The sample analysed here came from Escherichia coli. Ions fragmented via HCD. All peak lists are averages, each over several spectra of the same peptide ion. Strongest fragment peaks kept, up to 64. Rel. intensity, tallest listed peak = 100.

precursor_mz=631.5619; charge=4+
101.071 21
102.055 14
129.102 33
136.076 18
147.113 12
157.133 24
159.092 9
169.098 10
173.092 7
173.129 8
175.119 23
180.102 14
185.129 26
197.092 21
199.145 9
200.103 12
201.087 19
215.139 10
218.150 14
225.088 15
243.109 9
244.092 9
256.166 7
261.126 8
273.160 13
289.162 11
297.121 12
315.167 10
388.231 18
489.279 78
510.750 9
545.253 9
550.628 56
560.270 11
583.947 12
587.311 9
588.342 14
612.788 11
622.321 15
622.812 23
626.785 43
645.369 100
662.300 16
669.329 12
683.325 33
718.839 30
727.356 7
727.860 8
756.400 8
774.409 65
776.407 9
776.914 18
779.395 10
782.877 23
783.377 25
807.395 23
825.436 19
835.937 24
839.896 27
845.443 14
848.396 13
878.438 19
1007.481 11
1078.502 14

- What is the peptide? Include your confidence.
  LM[Oxidation]KEDRDANYIAQNAEGVTVNR
Confidence: 99%

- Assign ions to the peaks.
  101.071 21 immonium Q
102.055 14 immonium E
129.102 33 unknown
136.076 18 immonium Y
147.113 12 unknown
157.133 24 internal-IA-CO
159.092 9 unknown
169.098 10 unknown
173.092 7 internal-AE-CO
173.129 8 unknown
175.119 23 y1
180.102 14 unknown
185.129 26 internal-IA
197.092 21 unknown
199.145 9 unknown
200.103 12 internal-AQ
201.087 19 internal-AE
215.139 10 unknown
218.150 14 unknown
225.088 15 unknown
243.109 9 internal-QN
244.092 9 unknown
256.166 7 unknown
261.126 8 b2
273.160 13 unknown
289.162 11 y2
297.121 12 unknown
315.167 10 internal-TVN
388.231 18 y3
489.279 78 y4
510.750 9 unknown
545.253 9 b9++
550.628 56 unknown
560.270 11 b14+++
583.947 12 b15+++
587.311 9 unknown
588.342 14 y5
612.788 11 unknown
622.321 15 unknown
622.812 23 unknown
626.785 43 b10++
645.369 100 y6
662.300 16 unknown
669.329 12 y18+++
683.325 33 b11++
718.839 30 b12++
727.356 7 unknown
727.860 8 unknown
756.400 8 y7-H2O
774.409 65 y7
776.407 9 unknown
776.914 18 unknown
779.395 10 unknown
782.877 23 b13++
783.377 25 b13++ iso1
807.395 23 unknown
825.436 19 unknown
835.937 24 unknown
839.896 27 b14++
845.443 14 y8
848.396 13 unknown
878.438 19 unknown
1007.481 11 unknown
1078.502 14 unknown

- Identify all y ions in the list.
  y1, y2, y3, y4, y5, y6, y7, y8 and y18.

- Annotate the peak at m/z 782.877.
  The peak at m/z 782.877 is the ion b13++, which here means the first 13 residues (LMKEDRDANYIAQ), charge 2+.